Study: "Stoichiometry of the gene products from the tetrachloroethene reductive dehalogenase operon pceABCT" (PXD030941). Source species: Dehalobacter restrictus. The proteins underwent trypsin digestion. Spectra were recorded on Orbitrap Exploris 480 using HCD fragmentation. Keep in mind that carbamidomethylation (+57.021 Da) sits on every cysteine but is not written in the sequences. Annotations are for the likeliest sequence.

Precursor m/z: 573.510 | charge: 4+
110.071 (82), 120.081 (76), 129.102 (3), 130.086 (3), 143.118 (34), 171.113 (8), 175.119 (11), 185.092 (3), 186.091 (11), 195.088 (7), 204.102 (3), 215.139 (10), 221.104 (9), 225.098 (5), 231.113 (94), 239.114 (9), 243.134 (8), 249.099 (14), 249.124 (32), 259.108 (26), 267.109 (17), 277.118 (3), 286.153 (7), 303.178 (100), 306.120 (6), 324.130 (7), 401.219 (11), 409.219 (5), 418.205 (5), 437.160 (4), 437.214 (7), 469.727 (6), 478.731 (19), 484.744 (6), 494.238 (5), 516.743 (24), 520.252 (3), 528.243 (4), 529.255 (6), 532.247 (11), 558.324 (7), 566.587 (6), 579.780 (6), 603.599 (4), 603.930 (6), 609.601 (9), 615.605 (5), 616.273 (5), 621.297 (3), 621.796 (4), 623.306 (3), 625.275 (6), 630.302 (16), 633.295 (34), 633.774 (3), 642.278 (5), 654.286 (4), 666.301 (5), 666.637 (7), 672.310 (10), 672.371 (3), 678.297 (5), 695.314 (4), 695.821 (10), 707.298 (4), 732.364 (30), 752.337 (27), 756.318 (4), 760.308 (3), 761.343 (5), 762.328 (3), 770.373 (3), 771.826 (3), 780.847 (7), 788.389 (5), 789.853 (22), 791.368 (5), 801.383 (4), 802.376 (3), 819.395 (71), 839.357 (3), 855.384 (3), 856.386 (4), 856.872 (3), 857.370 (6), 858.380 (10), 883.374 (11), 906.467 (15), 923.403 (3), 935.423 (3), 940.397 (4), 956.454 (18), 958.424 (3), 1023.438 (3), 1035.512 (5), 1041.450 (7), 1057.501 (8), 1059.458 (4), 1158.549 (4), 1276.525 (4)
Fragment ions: [(303.18, "y2"), (110.07, "Imm-H"), (120.08, "Imm-F"), (819.40, "y7"), (633.30, "y5"), (143.12, "internal GI-CO"), (249.12, "a2"), (732.36, "y6"), (752.34, "b7-H2O"), (259.11, "b2-H2O"), (789.85, "y14^2"), (478.73, "y8^2"), (956.45, "y8"), (267.11, "internal EH"), (630.30, "y11^2"), (249.10, "internal EH-H2O"), (883.37, "b8-H2O"), (175.12, "y1"), (532.25, "y4"), (695.82, "y12^2"), (672.31, "y18^3"), (858.38, "y15^2"), (215.14, "internal IE-CO"), (221.10, "internal TH-H2O"), (239.11, "internal TH"), (1057.50, "y9"), (243.13, "internal IE"), (171.11, "internal GI"), (324.13, "internal EHG"), (780.85, "y14-H2O^2"), (437.21, "internal GIEH"), (286.15, "y2-NH3"), (195.09, "internal HG"), (579.78, "y10^2"), (469.73, "y8-H2O^2"), (529.26, "y9^2"), (306.12, "internal EHG-H2O"), (625.28, "b17^3"), (225.10, "internal HS"), (616.27, "y5-NH3"), (418.21, "y3"), (761.34, "y13^2"), (615.61, "y16^3"), (801.38, "y7-H2O"), (1158.55, "y10"), (695.31, "b6-H2O"), (621.80, "y11-H2O^2 13C"), (802.38, "y7-NH3"), (520.25, "y9-H2O^2"), (621.30, "y11-H2O^2"), (277.12, "b2")]
Best hit: EFGIEHGMMTTTHSVTNDQR (high)
Backbone bonds with an ion: 17 of 19